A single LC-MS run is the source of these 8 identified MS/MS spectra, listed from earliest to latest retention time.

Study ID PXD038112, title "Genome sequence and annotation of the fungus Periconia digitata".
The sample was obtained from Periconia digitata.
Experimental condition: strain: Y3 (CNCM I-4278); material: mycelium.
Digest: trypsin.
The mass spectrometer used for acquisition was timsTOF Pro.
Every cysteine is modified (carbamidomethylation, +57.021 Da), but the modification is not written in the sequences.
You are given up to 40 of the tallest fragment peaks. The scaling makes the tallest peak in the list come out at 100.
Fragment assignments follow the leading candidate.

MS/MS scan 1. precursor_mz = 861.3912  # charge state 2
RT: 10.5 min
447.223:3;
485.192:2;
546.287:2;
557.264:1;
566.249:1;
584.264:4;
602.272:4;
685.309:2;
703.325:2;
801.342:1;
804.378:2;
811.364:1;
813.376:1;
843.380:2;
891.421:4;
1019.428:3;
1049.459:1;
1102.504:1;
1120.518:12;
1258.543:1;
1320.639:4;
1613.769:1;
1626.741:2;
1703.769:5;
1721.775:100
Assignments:
m/z 447.223: y4
m/z 804.378: y7
m/z 891.421: y8
m/z 1120.518: y10
m/z 1320.639: y12
m/z 602.272: b6
m/z 703.325: b7
m/z 1102.504: y10-H2O
m/z 485.192: b5-H2O
m/z 584.264: b6-H2O
m/z 685.309: b7-H2O
m/z 813.376: b8-H2O
m/z 1258.543: b12-NH3
m/z 1721.775: parent
First choice: ESGQTVTQSEEVQGSR
ID confidence: fairly high, 90%
Modifications: none
Source protein: Uncharacterized protein (PDIGIT_LOCUS10905, A0A9W4XRA7)

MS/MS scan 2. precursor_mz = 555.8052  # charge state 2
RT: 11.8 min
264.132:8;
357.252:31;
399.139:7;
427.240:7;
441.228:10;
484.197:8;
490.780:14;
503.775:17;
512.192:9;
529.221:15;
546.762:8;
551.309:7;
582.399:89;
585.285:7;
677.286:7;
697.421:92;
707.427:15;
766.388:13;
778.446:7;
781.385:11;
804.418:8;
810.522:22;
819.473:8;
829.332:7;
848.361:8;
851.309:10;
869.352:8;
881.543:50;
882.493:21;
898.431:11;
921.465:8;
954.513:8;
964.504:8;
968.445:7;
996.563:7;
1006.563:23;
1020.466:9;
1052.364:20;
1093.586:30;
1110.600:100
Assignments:
m/z 357.252: y3
m/z 582.399: y5
m/z 697.421: y6
m/z 810.522: y7
m/z 881.543: y8
m/z 996.563: y9
m/z 529.221: b5
m/z 964.504: b9
m/z 512.192: b5-NH3
First choice: NDALDPKPIK
ID confidence: high, 99%
Modifications: none
Source protein: Ribonucleoside-diphosphate reductase (PDIGIT_LOCUS11411, A0A9W4XNR6)

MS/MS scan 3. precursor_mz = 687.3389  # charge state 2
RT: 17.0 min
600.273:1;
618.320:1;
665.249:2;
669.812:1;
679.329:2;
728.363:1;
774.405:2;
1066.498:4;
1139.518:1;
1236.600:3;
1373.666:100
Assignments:
m/z 618.320: y6
m/z 774.405: y8
m/z 1066.498: y10
m/z 1236.600: y12
m/z 600.273: b5
m/z 1373.666: parent
First choice: HGIYEGVGEGSLR
ID confidence: fairly high, 90%
Modifications: none
Source protein: Nuclear pore complex protein Nup85 (PDIGIT_LOCUS12805, A0A9W4UR69)

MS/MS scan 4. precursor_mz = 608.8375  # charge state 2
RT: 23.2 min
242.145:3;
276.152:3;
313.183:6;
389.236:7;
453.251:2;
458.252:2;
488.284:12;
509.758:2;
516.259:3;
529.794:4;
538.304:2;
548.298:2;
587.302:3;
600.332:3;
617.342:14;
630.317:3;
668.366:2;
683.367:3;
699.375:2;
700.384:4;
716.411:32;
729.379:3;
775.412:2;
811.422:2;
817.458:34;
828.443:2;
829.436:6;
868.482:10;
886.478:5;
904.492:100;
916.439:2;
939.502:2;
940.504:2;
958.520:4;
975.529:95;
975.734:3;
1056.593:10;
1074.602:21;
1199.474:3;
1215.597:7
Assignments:
m/z 276.152: y2
m/z 389.236: y3
m/z 617.342: y5
m/z 716.411: y6
m/z 817.458: y7
m/z 904.492: y8
m/z 975.529: y9
m/z 1074.602: y10
m/z 242.145: b3
m/z 313.183: b4
m/z 600.332: b7
m/z 729.379: b8
m/z 828.443: b9
m/z 699.375: y6-NH3
m/z 886.478: y8-H2O
m/z 958.520: y9-NH3
m/z 1056.593: y10-H2O
First choice: AAVASTVEVLEK
ID confidence: high, 99%
Modifications: none
Source protein: Uncharacterized protein (PDIGIT_LOCUS14485, A0A9W4UT07)

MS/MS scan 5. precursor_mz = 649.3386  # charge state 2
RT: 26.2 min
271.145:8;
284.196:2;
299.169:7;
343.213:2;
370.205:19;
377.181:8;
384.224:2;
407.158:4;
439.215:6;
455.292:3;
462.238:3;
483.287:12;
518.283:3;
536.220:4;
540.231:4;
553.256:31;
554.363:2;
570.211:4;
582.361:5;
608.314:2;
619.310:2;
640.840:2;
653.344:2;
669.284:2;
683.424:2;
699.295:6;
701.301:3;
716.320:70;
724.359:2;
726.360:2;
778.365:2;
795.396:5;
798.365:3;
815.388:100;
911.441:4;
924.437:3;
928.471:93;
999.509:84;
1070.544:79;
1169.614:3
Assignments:
m/z 439.215: y3
m/z 553.256: y4
m/z 716.320: y5
m/z 815.388: y6
m/z 928.471: y7
m/z 999.509: y8
m/z 1070.544: y9
m/z 1169.614: y10
m/z 299.169: b4
m/z 370.205: b5
m/z 483.287: b6
m/z 582.361: b7
m/z 699.295: y5-NH3
m/z 798.365: y6-NH3
m/z 911.441: y7-NH3
m/z 455.292: a6
m/z 554.363: a7
m/z 284.196: internal AIV
m/z 377.181: internal VYN
m/z 570.211: internal YNYE
First choice: GAVAAIVYNYEK
ID confidence: high, 99%
Modifications: none
Source protein: Peptide hydrolase (PDIGIT_LOCUS10627, A0A9W4UK89)

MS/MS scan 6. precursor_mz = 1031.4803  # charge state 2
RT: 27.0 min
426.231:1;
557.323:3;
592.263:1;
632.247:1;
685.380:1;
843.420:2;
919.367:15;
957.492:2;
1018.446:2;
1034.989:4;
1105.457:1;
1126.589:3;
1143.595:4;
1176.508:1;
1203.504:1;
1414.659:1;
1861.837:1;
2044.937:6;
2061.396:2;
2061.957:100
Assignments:
m/z 592.263: y6
m/z 919.367: y9
m/z 1018.446: y10
m/z 1105.457: y11
m/z 1176.508: y12
m/z 1861.837: y20
m/z 557.323: b6
m/z 685.380: b8
m/z 957.492: b11
m/z 1143.595: b13
m/z 426.231: b5-H2O
m/z 2061.957: parent
First choice: SLGSVIGASNASVPDDTGDGSR
ID confidence: fairly high, 90%
Modifications: none
Source protein: Heme peroxidase (PDIGIT_LOCUS1311, A0A9W4U2M6)

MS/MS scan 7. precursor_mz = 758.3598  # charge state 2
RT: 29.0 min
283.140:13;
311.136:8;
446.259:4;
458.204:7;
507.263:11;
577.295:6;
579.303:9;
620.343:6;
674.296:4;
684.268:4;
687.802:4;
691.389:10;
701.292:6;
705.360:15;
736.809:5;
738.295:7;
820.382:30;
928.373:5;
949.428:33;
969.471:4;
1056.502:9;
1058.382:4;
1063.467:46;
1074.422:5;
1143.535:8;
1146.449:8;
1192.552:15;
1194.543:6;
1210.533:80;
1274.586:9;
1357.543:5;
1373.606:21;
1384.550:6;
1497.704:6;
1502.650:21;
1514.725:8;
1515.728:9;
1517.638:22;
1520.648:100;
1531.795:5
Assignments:
m/z 507.263: y4
m/z 620.343: y5
m/z 691.389: y6
m/z 969.471: y8
m/z 1056.502: y9
m/z 1143.535: y10
m/z 1274.586: y11
m/z 1194.543: b12
First choice: AAVMSSDYAIGQFR
ID confidence: fairly high, 90%
Modifications: none
Source protein: Phospholipid-transporting ATPase (PDIGIT_LOCUS1489, A0A9W4U3B6)

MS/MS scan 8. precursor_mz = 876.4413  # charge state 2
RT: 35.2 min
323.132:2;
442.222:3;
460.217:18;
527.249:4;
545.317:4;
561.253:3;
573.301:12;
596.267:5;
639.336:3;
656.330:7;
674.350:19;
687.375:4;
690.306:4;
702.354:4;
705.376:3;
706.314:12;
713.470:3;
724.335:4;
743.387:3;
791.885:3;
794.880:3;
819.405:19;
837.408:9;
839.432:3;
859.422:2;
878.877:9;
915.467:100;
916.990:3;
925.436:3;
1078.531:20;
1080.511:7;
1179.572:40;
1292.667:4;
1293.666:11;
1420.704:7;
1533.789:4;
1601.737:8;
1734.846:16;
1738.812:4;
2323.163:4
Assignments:
m/z 687.375: y6
m/z 915.467: y8
m/z 1078.531: y9
m/z 1179.572: y10
m/z 1292.667: y11
m/z 1420.704: y12
m/z 1533.789: y13
m/z 460.217: b4
m/z 573.301: b5
m/z 674.350: b6
m/z 837.408: b7
m/z 702.354: y12-NH3^2
m/z 656.330: b6-H2O
m/z 819.405: b7-H2O
First choice: SMLQITYPMENGIVR
ID confidence: high, 99%
Modifications: none
Source protein: Actin-related protein 2 (PDIGIT_LOCUS5439, A0A9W4UA15)